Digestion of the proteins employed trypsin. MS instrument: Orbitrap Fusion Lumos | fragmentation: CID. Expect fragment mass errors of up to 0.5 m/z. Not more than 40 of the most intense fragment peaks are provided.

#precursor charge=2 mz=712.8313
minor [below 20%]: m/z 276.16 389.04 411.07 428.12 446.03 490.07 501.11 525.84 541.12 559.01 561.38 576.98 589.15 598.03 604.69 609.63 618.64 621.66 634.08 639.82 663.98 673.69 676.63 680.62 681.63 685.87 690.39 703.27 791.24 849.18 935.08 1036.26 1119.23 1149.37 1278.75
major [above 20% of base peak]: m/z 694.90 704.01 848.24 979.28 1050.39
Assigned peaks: y2 (276.16) | y3 (389.04) | b5-H2O (428.12) | b5 (446.03) | y4 (490.07) | y10^2+ (525.84) | b6-H2O (559.01) | b6 (576.98) | y5 (589.15) | y12-H2O^2+ (609.63) | y12^2+ (618.64) | b7 (634.08) | y7 (791.24) | y8 (848.24) | y8 M+1 (849.18) | b10 (935.08) | y9 (979.28) | b11 (1036.26) | y10 (1050.39) | b12 (1149.37)
Interpretation: STGEAMGSDVTLEK
How sure: very high, 99%
Modified residues: none; Elemental formula: C57H97N15O25S; Error: -1.4 ppm; Bonds covered: 9 of 13; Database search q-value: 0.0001; Observed mass: 1423.648 Da